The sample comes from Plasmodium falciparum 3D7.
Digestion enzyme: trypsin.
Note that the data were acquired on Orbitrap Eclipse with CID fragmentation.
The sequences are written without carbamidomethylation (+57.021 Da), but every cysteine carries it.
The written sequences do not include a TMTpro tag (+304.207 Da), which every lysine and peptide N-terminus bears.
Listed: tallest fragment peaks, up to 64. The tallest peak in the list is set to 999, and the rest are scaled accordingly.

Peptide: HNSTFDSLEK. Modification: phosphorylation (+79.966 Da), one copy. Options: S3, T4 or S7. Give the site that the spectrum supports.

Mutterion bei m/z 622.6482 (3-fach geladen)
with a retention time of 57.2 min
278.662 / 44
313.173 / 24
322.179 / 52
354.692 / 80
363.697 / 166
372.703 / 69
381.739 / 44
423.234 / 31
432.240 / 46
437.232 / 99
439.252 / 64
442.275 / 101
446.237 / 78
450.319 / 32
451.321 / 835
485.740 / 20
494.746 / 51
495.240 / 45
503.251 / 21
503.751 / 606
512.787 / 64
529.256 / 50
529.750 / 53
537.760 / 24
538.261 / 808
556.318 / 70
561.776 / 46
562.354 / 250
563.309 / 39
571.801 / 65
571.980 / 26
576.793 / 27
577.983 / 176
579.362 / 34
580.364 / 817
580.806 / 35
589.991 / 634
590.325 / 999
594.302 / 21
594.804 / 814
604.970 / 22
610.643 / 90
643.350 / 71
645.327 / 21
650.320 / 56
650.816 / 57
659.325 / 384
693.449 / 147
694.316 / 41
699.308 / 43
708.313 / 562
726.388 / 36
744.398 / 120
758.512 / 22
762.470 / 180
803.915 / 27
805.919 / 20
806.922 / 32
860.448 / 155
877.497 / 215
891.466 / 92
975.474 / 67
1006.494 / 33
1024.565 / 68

The site is S7, that is, HNSTFDS(ph)LEK. When tested against b6(2+) at 503.751, b4 at 744.398 and y4 at 860.448, the placement at S7 holds and the placement at T4 does not. Judged by b6(2+) at 503.751, b4 at 744.398 and y4 at 860.448, the fit is to S7 and not to S3.

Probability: 99%
Fragment matches:
b2(2+): 278.662
b3-18(2+): 313.173
b3(2+): 322.179
b4-18(2+): 363.697
b4(2+): 372.703
y4-98(2+): 381.739
b5-18(2+): 437.232
y5-98(2+): 439.252
b1: 442.275
b5(2+): 446.237
y1: 451.321
b6-18(2+): 494.746
b6-17(2+): 495.240
b6(2+): 503.751
y6-98(2+): 512.787
b7-98(2+): 538.261
b2: 556.318
y6(2+): 561.776
y2-18: 562.354
y7-98(2+): 563.309
y2: 580.364
parent-98(3+): 589.991
parent-98(3+) M+1: 590.325
b8-98(2+): 594.804
b3: 643.350
b9-98(2+): 659.325
y3: 693.449
b9-18(2+): 699.308
b9(2+): 708.313
b4-18: 726.388
b4: 744.398
y4-98: 762.470
y4: 860.448
y5-98: 877.497
b5: 891.466
y5: 975.474
b6: 1006.494
y6-98: 1024.565